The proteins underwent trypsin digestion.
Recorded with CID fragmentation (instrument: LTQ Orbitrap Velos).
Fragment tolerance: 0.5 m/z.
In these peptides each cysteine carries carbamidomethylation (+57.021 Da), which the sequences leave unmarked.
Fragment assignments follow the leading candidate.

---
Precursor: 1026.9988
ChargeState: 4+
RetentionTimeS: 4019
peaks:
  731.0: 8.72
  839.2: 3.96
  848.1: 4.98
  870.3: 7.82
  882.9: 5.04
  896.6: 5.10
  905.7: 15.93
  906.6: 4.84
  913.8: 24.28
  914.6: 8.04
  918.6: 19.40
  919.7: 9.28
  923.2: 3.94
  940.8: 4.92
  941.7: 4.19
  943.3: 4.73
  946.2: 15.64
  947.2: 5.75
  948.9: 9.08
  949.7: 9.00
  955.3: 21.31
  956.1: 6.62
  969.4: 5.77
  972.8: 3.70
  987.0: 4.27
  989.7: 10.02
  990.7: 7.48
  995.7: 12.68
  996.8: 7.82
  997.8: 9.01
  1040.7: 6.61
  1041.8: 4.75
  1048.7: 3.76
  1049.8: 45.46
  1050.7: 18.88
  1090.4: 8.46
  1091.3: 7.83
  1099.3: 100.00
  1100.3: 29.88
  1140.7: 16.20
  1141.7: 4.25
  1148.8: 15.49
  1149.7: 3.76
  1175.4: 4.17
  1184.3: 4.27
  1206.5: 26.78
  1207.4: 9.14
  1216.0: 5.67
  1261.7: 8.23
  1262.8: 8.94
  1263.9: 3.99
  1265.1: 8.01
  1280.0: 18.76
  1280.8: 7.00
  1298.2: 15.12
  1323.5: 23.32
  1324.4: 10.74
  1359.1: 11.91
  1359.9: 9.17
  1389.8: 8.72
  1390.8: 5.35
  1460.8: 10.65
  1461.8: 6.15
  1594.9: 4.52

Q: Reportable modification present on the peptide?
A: Yes, the peptide is modified: oxidation on M4 and oxidation on M15.

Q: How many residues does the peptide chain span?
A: Peptide length = 37 residues.

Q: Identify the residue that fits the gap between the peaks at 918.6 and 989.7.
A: Here the gap is 71.1, a match for alanine (A) with its residue mass of 71.0.

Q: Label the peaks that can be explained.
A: y8 at 918.6, y9 +A at 989.7, y11 +CL at 1262.8, y16^2 at 913.8, y19^2 +SNA at 1049.8, y20^2 +V at 1099.3, y21^2 +V at 1148.8, y22^2 +D at 1206.5, y23^2 +M(+15.99) at 1280.0, y24^2 +S at 1323.5, y25^2 +A at 1359.1, b9 at 969.4, b11 +EY at 1261.7, b12 +Q at 1389.8, b13 +A at 1460.8, b13^2 at 731.0, b16^2 +SM(+15.99)D at 905.7, b17^2 +V at 955.3, b21^2 at 1140.7, b22^2 +S at 1184.3, b18-H2O^2 at 995.7, y8 isotope at 919.7, y9 isotope at 990.7, y11 isotope at 1263.9, b12 isotope at 1390.8, b13 isotope at 1461.8

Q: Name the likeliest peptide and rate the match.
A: TIVM(+15.99)GVNHTEYQASM(+15.99)DVVSNASCTTNCLAPLVHVLLK
Match confidence: 0.98

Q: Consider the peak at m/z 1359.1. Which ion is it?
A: m/z 1359.1 is labelled y25^2, which refers to the last 25 residues (ASMDVVSNASCTTNCLAPLVHVLLK), charge 2+.

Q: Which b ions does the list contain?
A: b9, b11, b12, b13, b16, b17, b21 and b22.